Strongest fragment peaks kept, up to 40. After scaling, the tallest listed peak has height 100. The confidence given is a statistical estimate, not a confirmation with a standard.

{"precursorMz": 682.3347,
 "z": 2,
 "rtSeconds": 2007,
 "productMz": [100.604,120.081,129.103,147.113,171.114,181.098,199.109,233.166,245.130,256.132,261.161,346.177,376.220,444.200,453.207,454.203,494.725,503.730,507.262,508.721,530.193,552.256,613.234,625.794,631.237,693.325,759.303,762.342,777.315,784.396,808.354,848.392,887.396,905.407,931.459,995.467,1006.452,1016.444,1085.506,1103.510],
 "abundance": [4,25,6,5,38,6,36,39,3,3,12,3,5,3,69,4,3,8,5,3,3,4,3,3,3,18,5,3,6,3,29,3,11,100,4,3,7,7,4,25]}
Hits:
1. IFPTPN[Deamidated]GEMTQK (confident)
PTMs: deamidation on N6
Calculated mass: 1362.6490 Da
Share of listed intensity explained: 90%
Bonds covered: 9 of 11
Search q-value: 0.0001
Source protein: Mitochondrial 2-oxodicarboxylate carrier 1 (ODC1, Q03028)
Position in protein: 112-123
Species: Saccharomyces cerevisiae
Residues the ladder does not order: G7-E8, T10-Q11
Fragment ions:
120.081  imm F
129.103  y1-H2O
147.113  y1
171.114  int(PT-CO)
181.098  int(PT-H2O)
199.109  int(PT)
233.166  a2
245.130  int(FP)
261.161  b2
346.177  int(FPT)
376.220  y3
444.200  y8-H2O++
453.207  y8++
494.725  y9-H2O++
503.730  y9++
507.262  y4
530.193  int(PN[Deamidated]GEM)
552.256  y10++
625.794  y11++
631.237  int(PN[Deamidated]GEMT)
693.325  y6
808.354  y7
887.396  y8-H2O
905.407  y8
1006.452  y9
1085.506  y10-H2O
1103.510  y10

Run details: Source organism: Saccharomyces cerevisiae. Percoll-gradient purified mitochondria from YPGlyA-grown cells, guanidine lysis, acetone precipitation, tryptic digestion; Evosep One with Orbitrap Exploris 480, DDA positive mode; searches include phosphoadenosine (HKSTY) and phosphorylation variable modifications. enzyme=trypsin. Tandem mass spectra were obtained by HCD.